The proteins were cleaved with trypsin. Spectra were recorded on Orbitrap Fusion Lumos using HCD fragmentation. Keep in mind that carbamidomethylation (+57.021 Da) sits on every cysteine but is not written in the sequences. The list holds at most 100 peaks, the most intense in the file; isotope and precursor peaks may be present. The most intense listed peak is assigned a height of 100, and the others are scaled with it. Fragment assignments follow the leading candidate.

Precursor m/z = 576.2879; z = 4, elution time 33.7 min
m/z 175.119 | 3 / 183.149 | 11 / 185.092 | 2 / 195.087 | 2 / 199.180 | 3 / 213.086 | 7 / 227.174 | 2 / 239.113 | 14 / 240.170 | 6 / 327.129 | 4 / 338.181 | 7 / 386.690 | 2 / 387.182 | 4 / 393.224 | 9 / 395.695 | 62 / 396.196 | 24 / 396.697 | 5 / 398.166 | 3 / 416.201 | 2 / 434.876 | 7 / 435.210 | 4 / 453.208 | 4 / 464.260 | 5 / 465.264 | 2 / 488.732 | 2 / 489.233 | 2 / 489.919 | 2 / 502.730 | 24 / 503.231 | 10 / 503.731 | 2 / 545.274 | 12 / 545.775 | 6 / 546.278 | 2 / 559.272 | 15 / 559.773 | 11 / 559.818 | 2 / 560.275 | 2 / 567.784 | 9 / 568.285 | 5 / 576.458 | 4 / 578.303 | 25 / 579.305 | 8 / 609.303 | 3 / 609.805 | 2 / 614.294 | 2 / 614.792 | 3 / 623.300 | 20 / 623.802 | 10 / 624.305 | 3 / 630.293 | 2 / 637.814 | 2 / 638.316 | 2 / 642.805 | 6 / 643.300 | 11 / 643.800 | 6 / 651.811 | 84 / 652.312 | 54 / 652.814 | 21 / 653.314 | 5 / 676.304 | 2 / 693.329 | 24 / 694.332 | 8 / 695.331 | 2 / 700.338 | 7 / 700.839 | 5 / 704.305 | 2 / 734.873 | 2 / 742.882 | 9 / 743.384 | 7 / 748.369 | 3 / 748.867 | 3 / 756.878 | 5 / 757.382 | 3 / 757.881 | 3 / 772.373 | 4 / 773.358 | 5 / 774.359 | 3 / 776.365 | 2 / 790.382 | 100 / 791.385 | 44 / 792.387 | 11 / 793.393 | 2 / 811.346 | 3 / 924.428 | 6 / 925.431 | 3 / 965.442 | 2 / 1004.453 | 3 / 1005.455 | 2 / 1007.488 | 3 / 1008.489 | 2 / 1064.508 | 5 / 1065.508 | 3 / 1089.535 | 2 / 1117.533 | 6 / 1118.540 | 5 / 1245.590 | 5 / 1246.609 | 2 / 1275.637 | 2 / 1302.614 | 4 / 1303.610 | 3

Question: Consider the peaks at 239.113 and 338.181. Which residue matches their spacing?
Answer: The residue matching the gap of 99.068 is valine (V), residue mass 99.068.

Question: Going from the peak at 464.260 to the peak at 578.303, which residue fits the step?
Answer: The gap is 114.043, which matches asparagine (N), residue mass 114.043.

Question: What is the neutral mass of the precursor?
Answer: Subtract 1.00728 from the m/z and multiply the result by 4: 2301.122 Da.

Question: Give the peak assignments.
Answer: 175.119: y1 | 185.092: int. PD-CO | 213.086: int. PD | 239.113: b2 | 327.129: int. PDN | 338.181: b3 | 386.690: y7-H2O 2+ | 387.182: y7-NH3 2+ | 393.224: y3 | 395.695: y7 2+ | 396.196: y7 2+ isotope | 396.697: y7 2+ 2nd isotope | 398.166: int. PDNA | 434.876: b12 3+ | 435.210: b12 3+ isotope | 453.208: b4 | 464.260: y4 | 465.264: y4 isotope | 502.730: b9 2+ | 503.231: b9 2+ isotope | 503.731: b9 2+ 2nd isotope | 559.272: b10 2+ | 559.773: b10 2+ isotope | 560.275: b10 2+ 2nd isotope | 578.303: y5 | 579.305: y5 isotope | 614.294: b11-H2O 2+ | 614.792: b11-NH3 2+ | 623.300: b11 2+ | 623.802: b11 2+ isotope | 624.305: b11 2+ 2nd isotope | 642.805: b12-H2O 2+ | 643.300: b12-NH3 2+ | 643.800: b12-NH3 2+ isotope | 651.811: b12 2+ | 652.312: b12 2+ isotope | 652.814: b12 2+ 2nd isotope | 653.314: b12 2+ 3rd isotope | 676.304: y6-NH3 | 693.329: y6 | 694.332: y6 isotope | 695.331: y6 2nd isotope | 700.338: b13 2+ | 700.839: b13 2+ isotope | 748.369: b14-NH3 2+ | 748.867: b14-NH3 2+ isotope | 756.878: b14 2+ | 757.382: b14 2+ isotope | 757.881: b14 2+ 2nd isotope | 772.373: y7-H2O | 773.358: y7-NH3 | 774.359: y7-NH3 isotope | 776.365: b7 | 790.382: y7 | 791.385: y7 isotope | 792.387: y7 2nd isotope | 793.393: y7 3rd isotope | 1004.453: b9 | 1005.455: b9 isotope | 1064.508: b20 2+ | 1089.535: a10 | 1117.533: b10 | 1118.540: b10 isotope | 1245.590: b11 | 1302.614: b12 | 1303.610: b12 isotope

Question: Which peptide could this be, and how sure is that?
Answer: THVDVSHNNLQGPIPDNAAFR [secure]

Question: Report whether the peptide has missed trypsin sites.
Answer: No missed cleavages.